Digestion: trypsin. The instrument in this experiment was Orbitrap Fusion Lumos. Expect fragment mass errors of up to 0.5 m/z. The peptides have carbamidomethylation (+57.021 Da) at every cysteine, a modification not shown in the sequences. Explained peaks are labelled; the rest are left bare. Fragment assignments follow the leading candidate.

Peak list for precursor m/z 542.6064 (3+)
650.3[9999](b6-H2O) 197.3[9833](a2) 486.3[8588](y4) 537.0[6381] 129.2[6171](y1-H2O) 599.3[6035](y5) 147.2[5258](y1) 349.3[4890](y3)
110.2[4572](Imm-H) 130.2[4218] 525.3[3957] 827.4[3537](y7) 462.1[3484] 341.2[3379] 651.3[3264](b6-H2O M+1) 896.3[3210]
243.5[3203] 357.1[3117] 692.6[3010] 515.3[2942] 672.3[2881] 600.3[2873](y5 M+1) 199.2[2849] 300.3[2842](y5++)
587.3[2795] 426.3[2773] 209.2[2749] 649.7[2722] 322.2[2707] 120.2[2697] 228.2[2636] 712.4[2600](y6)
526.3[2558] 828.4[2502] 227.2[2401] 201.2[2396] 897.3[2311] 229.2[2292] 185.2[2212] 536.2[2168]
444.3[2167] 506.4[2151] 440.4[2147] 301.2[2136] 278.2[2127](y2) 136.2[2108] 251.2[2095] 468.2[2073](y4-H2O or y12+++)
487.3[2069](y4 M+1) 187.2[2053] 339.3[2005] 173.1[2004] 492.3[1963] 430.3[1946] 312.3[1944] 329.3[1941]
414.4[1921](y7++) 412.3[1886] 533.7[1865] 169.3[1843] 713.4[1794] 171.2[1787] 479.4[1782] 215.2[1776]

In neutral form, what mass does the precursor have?
1624.797 Da, where the mass equals 3 times (m/z − 1.00728).

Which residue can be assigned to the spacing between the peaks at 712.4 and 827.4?
Measured gap 115.0 versus residue mass 115.0: a match to aspartate (D).

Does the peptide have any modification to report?
Yes. The peptide carries the following: cyclisation to pyroglutamate on the N-terminus.

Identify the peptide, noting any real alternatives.
#1 [Gln->pyro-Glu]-QILTDNMDILHAMK | 99%

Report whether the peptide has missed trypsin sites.
Count: 0.

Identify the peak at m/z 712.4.
The peak at m/z 712.4 is y6: the last 6 residues (ILHAMK), charge 1+.

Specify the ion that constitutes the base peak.
The ion b6-H2O gives the peak at m/z 650.3; it corresponds to the first 6 residues (QILTDN), charge 1+ after loss of water.

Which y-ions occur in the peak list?
y1, y2, y3, y4, y5, y6 and y7.